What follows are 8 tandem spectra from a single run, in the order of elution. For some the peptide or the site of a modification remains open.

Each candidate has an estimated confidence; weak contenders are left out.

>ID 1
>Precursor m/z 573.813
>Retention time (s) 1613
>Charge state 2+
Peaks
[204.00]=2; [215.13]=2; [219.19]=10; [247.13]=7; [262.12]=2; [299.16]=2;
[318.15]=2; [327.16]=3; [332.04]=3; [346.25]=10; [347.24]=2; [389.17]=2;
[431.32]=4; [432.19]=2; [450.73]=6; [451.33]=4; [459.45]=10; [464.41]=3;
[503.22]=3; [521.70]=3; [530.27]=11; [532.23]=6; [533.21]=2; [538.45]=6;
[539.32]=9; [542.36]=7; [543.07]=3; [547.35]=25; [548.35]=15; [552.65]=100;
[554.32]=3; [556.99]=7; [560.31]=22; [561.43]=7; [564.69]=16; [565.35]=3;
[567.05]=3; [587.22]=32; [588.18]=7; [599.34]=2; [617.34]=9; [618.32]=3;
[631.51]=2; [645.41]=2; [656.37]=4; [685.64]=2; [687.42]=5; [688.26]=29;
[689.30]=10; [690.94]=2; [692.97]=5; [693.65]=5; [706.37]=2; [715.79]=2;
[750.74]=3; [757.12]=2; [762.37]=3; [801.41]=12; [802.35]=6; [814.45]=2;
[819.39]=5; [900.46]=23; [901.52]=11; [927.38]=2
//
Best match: FVVITGPN[+0.9840]GGGK [fairly confident, 85%]
Modifications: deamidation on N8
Chemical formula: C52H83N13O16
Share of listed intensity explained: 50%
Order not fixed by the main ion series: F1-V2, P7-K12
Fragment assignments: {"587.22": "y7", "688.26": "y8", "900.46": "y10", "560.31": "b5", "564.69": "prec-H2O++", "801.41": "y9", "530.27": "y6", "901.52": "y10 13C", "346.25": "b3", "219.19": "a2", "689.30": "y8 13C", "459.45": "b4", "617.34": "b6", "247.13": "b2", "588.18": "y7 13C", "561.43": "b5 13C", "542.36": "b5-H2O", "450.73": "y10++", "532.23": "a5", "802.35": "y9 13C", "431.32": "a4", "618.32": "b6 13C", "599.34": "b6-H2O"}

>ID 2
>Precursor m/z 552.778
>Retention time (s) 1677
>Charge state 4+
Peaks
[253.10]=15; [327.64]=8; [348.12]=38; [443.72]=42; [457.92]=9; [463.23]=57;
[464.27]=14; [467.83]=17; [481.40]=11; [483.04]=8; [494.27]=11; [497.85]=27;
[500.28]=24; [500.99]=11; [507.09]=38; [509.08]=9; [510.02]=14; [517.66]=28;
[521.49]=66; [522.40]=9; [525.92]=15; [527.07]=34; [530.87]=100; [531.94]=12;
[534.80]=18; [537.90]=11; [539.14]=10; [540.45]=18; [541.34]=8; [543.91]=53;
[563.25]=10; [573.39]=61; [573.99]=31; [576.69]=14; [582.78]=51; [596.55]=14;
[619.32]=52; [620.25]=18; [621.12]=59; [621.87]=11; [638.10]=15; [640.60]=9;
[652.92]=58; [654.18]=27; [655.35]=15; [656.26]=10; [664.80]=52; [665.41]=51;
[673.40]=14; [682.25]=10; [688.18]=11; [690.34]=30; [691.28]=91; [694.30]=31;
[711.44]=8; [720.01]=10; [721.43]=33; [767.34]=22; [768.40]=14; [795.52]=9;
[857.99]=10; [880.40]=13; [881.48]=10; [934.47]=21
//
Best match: HDLQC[+57.0215]LLHEKPFAGVN[+0.9840]GSGK [fairly confident, 95%]
Modifications: carbamidomethylation on C5 and deamidation on N16
Chemical formula: C96H150N28O30S
Share of listed intensity explained: 60%
Order not fixed by the main ion series: L3-Q4, P11-F12, G14-V15, G17-K20
Fragment assignments: {"530.87": "b13+++", "691.28": "y19+++", "621.12": "b16+++", "652.92": "y18+++", "463.23": "y5", "664.80": "y13++", "619.32": "y7", "582.78": "b15+++", "443.72": "y13+++", "507.09": "b12+++", "348.12": "y4", "721.43": "y14++", "573.99": "b9++", "690.34": "y8", "654.18": "b5", "767.34": "b6", "934.47": "y10", "620.25": "y7 13C", "467.83": "y10++", "655.35": "b5 13C", "638.10": "b10++", "253.10": "b2", "464.27": "y5 13C", "596.55": "y12++", "768.40": "b6 13C", "880.40": "b7", "494.27": "b4", "857.99": "y16++", "795.52": "b13++", "327.64": "b5++"}

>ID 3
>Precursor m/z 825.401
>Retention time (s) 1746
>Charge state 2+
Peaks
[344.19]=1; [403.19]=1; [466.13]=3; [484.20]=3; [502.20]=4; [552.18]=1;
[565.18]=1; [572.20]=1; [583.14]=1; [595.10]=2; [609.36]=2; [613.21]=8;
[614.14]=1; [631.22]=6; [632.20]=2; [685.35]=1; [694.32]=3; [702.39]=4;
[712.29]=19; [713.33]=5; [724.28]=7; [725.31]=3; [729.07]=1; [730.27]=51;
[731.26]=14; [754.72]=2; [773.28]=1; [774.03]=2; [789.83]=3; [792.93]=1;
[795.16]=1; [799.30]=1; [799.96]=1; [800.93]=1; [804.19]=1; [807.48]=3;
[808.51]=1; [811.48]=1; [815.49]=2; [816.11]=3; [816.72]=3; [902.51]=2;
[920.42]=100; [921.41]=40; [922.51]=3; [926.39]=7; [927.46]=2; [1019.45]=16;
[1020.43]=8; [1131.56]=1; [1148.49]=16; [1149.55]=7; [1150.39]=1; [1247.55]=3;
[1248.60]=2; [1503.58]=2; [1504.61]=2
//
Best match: GTDEVEVPVN[+0.9840]GEYIK [confident, 98%]
Modifications: deamidation on N10
Chemical formula: C72H112N16O28
Share of listed intensity explained: 86%
Order not fixed by the main ion series: G1-E4, P8-V9, N10-I14
Fragment assignments: {"920.42": "y8", "730.27": "b7", "921.41": "y8 13C", "712.29": "b7-H2O", "1148.49": "y10", "1019.45": "y9", "731.26": "b7 13C", "613.21": "b6-H2O", "1020.43": "y9 13C", "1149.55": "y10 13C", "724.28": "y6", "926.39": "b9", "631.22": "b6", "713.33": "b7-H2O 13C", "502.20": "b5", "1247.55": "y11", "484.20": "b5-H2O", "725.31": "y6 13C", "902.51": "y8-H2O", "1248.60": "y11 13C", "1503.58": "b14", "927.46": "b9 13C", "1504.61": "b14 13C", "632.20": "b6 13C", "614.14": "b6-H2O 13C"}

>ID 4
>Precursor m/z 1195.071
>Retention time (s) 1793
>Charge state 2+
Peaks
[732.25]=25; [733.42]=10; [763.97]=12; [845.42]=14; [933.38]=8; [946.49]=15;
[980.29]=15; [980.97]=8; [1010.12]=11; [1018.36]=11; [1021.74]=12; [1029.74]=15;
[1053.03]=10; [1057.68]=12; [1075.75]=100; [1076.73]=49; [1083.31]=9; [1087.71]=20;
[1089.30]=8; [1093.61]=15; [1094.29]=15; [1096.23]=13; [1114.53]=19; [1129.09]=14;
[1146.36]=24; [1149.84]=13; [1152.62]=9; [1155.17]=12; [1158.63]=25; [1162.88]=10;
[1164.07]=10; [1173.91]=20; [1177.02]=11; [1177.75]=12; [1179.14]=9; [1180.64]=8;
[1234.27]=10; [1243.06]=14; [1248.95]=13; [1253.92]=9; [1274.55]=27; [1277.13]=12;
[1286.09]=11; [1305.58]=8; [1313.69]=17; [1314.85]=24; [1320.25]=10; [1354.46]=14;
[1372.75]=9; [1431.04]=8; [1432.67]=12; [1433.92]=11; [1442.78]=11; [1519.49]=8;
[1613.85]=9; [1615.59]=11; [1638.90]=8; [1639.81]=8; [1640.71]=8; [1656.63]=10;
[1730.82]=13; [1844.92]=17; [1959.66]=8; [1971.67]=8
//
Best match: DSGAVNNN[+0.9840]NNIQEATLNAELASK picked at isotope +1 [tentative, 40%]; else DSGAVNNNN[+0.9840]NIQEATLNAELASK picked at isotope +1 [doubtful, 15%]; else DSGAVNNNNN[+0.9840]IQEATLNAELASK picked at isotope +1 [doubtful, 10%]; else DSGAVNN[+0.9840]NNNIQEATLNAELASK picked at isotope +1 [doubtful, 5%]
Fragment assignments for the leading candidate: {"1274.55": "y12", "732.25": "y7", "1146.36": "y11", "1114.53": "b11", "1844.92": "y17", "1029.74": "y19++", "1093.61": "y21++", "946.49": "y9", "1354.46": "b13-NH3", "845.42": "y8", "1730.82": "y16", "1442.78": "b14", "1615.59": "y15", "733.42": "y7 13C", "1656.63": "b16", "1639.81": "b16-H2O 13C", "1638.90": "b16-H2O"}

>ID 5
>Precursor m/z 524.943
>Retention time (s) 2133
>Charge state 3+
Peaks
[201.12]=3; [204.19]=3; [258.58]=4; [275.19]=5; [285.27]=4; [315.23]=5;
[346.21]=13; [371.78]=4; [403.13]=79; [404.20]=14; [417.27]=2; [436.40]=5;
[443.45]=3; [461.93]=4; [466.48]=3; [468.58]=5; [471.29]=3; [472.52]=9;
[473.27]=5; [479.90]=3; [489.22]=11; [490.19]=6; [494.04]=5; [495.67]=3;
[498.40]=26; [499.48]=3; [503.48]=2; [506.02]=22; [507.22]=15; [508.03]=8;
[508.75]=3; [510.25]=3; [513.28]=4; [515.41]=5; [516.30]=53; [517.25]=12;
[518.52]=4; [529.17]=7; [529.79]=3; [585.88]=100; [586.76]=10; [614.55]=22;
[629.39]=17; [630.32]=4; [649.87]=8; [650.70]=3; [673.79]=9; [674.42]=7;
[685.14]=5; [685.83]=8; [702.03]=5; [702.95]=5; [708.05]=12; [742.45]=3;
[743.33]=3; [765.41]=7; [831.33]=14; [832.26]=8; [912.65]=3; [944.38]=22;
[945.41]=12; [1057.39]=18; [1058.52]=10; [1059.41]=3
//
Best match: SAEEN[+0.9840]GIELIIGAAGK [fairly confident, 90%]
Modifications: deamidation on N5
Chemical formula: C67H113N17O26
Share of listed intensity explained: 66%
Source protein: N5-carboxyaminoimidazole ribonucleotide mutase (purE, A0A0U3EGU2)
Order not fixed by the main ion series: S1-A2, N5-I7, G15-K16
Fragment assignments: {"585.88": "b11++", "403.13": "y5", "516.30": "y6", "614.55": "b12++", "944.38": "b9", "1057.39": "b10", "629.39": "y7", "831.33": "b8", "404.20": "y5 13C", "346.21": "y4", "517.25": "y6 13C", "708.05": "y14++", "945.41": "b9 13C", "1058.52": "b10 13C", "472.52": "b9++", "832.26": "b8 13C", "649.87": "b13++", "436.40": "y9++", "275.19": "y3", "315.23": "y7++", "371.78": "y8++", "630.32": "y7 13C", "204.19": "y2", "742.45": "y8", "417.27": "b4"}

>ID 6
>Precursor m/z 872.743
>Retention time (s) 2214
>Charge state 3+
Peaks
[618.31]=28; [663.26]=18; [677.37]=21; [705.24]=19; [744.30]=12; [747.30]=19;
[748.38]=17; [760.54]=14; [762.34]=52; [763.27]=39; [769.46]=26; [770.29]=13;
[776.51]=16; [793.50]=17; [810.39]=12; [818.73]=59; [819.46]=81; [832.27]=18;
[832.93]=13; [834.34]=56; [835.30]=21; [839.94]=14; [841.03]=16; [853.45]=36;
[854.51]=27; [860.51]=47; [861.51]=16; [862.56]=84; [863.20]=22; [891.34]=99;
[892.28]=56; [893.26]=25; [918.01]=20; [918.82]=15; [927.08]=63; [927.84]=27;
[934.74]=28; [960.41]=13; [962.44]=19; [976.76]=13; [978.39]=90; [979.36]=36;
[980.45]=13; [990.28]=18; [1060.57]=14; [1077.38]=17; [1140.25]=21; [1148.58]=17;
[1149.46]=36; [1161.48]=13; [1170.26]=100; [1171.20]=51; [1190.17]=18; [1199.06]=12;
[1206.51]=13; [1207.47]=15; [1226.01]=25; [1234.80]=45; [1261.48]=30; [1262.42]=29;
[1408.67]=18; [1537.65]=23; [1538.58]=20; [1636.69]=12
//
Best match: AFVDDDVN[+0.9840]GTLLFEVSGSEDNIEK picked at isotope +2 [fairly confident, 90%]
Modifications: deamidation on N8
Chemical formula: C113H172N26O45
Share of listed intensity explained: 65%
Order not fixed by the main ion series: A1-V3, N8-G9, T10-L12, D20-I22
Fragment assignments: {"1170.26": "b22++", "891.34": "y8", "978.39": "y9", "862.56": "b16++", "927.08": "y17++", "818.73": "b15++", "892.28": "y8 13C", "834.34": "y7", "762.34": "b7", "1234.80": "b23++", "853.45": "b16-H2O++", "979.36": "y9 13C", "1149.46": "y21++", "1261.48": "b12", "1262.42": "b12 13C", "618.31": "y5", "934.74": "b18++", "769.46": "b14++", "1537.65": "b14", "677.37": "y12++", "835.30": "y7 13C", "918.01": "y17-H2O++", "1538.58": "b14 13C", "747.30": "y6", "1408.67": "b13", "663.26": "b6", "1077.38": "y10", "841.03": "y15++", "760.54": "b14-H2O++", "1206.51": "y11", "960.41": "y9-H2O", "976.76": "y18++", "744.30": "b7-H2O", "1636.69": "b15"}

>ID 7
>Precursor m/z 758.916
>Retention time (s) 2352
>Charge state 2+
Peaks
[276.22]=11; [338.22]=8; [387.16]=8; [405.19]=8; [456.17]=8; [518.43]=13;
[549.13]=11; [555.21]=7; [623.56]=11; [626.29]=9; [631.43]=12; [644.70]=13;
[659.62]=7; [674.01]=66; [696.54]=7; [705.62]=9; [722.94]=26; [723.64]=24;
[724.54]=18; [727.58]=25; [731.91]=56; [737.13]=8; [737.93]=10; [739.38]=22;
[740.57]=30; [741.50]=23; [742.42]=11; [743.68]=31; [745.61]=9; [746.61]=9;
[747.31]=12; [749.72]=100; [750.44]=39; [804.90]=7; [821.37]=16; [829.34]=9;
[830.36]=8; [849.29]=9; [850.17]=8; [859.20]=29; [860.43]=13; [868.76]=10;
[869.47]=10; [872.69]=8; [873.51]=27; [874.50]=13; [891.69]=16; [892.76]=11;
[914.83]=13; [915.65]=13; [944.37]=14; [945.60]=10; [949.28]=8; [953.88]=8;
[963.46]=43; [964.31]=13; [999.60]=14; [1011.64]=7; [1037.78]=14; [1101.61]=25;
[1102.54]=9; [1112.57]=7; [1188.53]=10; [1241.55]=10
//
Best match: GITGSN[+0.9840]LLEILETR [confident, 98%]
Modifications: deamidation on N6
Chemical formula: C65H113N17O24
Share of listed intensity explained: 36%
Source protein: Small ribosomal subunit protein uS4 (rpsD, A0AAC9QTD9)
Order not fixed by the main ion series: G1-I2, N6-L7, L8-E9, T13-R14
Fragment assignments: {"749.72": "prec-H2O++", "674.01": "y12++", "873.51": "y7", "1101.61": "y9", "739.38": "b8-H2O", "999.60": "b10", "874.50": "y7 13C", "518.43": "y4", "631.43": "y5", "276.22": "y2", "623.56": "y11++", "869.47": "b9-NH3", "1241.55": "b12", "1188.53": "y10", "1102.54": "y9 13C", "626.29": "b7-H2O", "405.19": "y3", "387.16": "y3-H2O", "1112.57": "b11"}

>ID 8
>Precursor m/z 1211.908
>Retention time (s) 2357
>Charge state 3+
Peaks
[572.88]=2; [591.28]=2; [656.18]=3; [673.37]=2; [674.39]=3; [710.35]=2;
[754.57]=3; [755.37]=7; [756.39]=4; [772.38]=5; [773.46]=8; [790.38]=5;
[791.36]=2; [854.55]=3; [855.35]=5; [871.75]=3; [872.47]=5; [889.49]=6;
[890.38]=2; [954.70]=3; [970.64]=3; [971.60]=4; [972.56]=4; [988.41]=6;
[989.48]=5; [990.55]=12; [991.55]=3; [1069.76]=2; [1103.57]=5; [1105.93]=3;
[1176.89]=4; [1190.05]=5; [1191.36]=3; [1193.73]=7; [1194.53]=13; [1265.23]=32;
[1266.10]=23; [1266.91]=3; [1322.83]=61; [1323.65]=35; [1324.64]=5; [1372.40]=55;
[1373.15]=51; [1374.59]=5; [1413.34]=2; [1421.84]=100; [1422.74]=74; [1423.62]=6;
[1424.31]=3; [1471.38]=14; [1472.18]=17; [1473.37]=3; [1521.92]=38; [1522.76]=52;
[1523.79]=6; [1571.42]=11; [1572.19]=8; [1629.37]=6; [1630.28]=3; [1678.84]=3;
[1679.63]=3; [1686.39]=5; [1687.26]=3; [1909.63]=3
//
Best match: NFNDVTVVVDPEDYDVVLNELEKDGATSYDTR picked at isotope +2 [fairly confident, 90%]
Modifications: none
Chemical formula: C157H239N39O60
Share of listed intensity explained: 52%
Source protein: Bifunctional purine biosynthesis protein PurH (purH, A0AAC9W3A8)
Order not fixed by the main ion series: N1-D4, P11-D30, T31-R32
Fragment assignments: {"1421.84": "y25++", "1322.83": "y23++", "1372.40": "y24++", "1373.15": "b24-H2O++ or b24-NH3++", "1521.92": "y27++", "1265.23": "y22++", "1471.38": "y26++", "1571.42": "y28++", "988.41": "b9", "889.49": "b8", "872.47": "b8-NH3", "790.38": "b7", "772.38": "b7-H2O", "1103.57": "b10", "1678.84": "b30++", "890.38": "b8 13C", "791.36": "b7 13C", "673.37": "b6-H2O"}

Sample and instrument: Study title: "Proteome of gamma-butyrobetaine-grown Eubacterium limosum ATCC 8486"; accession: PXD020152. Derived from Eubacterium limosum. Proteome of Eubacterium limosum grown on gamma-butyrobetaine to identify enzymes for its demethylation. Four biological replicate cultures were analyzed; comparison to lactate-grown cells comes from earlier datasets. Recorded for this sample: strain: ATCC 8486; genome: CP019962.1; material: cells; treatment: gamma-butyrobetaine as growth substrate; dose: 50 mM; medium: defined anaerobic low salt medium. Peptides were produced with trypsin as the protease. MS used: Orbitrap Fusion. MS2 resolution: low (0.5 m/z tolerance).